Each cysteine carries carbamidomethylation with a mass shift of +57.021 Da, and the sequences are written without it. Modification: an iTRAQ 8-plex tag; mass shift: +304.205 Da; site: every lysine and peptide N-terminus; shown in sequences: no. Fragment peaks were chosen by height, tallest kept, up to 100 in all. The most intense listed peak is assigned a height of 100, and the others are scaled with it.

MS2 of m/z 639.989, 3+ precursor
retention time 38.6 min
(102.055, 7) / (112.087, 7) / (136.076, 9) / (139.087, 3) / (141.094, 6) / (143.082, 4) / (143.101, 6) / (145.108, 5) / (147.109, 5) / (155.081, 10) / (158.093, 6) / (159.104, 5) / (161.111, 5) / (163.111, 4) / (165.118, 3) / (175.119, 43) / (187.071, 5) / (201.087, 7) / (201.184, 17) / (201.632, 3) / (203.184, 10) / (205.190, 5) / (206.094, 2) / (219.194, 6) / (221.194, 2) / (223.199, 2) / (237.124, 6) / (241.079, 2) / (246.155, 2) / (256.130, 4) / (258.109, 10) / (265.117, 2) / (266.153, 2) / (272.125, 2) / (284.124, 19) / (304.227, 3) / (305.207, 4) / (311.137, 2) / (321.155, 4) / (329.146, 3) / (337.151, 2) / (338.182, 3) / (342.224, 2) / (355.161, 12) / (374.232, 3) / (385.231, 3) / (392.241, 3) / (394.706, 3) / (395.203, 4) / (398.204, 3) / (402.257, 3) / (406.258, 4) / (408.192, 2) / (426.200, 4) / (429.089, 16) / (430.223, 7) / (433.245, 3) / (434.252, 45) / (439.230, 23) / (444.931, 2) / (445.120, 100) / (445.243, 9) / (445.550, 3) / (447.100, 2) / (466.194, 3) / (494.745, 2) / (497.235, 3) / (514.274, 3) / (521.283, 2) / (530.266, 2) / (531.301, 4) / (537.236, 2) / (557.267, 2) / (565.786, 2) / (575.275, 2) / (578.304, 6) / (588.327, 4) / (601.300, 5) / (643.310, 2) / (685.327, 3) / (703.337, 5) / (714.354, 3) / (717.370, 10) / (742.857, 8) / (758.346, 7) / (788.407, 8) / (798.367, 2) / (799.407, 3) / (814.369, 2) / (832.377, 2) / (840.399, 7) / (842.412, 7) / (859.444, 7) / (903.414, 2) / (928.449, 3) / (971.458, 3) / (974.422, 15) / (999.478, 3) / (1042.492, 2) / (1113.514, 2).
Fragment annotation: b1 at 434.25, y1 at 175.12, internal PGE at 284.12, internal PGEA at 355.16, b4 at 717.37, internal GEA at 258.11, y15^2+ at 742.86, b5 at 788.41, b6 at 859.44, immonium E at 102.06, immonium R-NH3 at 112.09, y8-NH3 at 842.41, y8^2+ at 430.22, y1-NH3 at 158.09, y12^2+ at 601.30, b3 at 588.33, a1 at 406.26, internal PGEAA at 426.20, tag ion at 305.21, b2 at 531.30, y4-NH3 at 514.27, y14-H2O^2+ at 685.33, y3-NH3 at 385.23, y3 at 402.26, y6-NH3 at 714.35, y3^2+ at 201.63, y9-NH3 at 971.46, internal GEAA at 329.15, internal PGEAAA at 497.24, y11^2+ at 565.79, y10-NH3 at 1042.49, y4^2+ at 266.15, y5-NH3 at 643.31, y9^2+ at 494.75, y11-NH3 at 1113.51, internal EAA at 272.13, y11-NH3^2+ at 557.27, y10^2+ at 530.27
Putative IDs:
- EPGEAAAEGAAEEARR	high
PTMs: only the fixed ones
Calculated monoisotopic mass: 1916.9495 Da
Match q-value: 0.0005
Protein: Golgi resident protein GCP60 (Acbd3, Q7TNY6)
Residues: 56-71
Order not shown by the fragments: G9-E12, A14-R15
Further peaks fit a co-eluting peptide: SEGFDTYR/2 at m/z 639.82, with y2 at 338.18, y3 at 439.23, b2 at 521.28, b3 at 578.30, y6 at 758.35, b5 at 840.40

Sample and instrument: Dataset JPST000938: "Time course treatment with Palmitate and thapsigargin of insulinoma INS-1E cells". Derived from Rattus rattus. Sample conditions: material: INS-1E insulinoma cells; strain: INS-1E. The sample was digested using trypsin. MS2 spectra: HCD, acquired on LTQ Orbitrap Velos.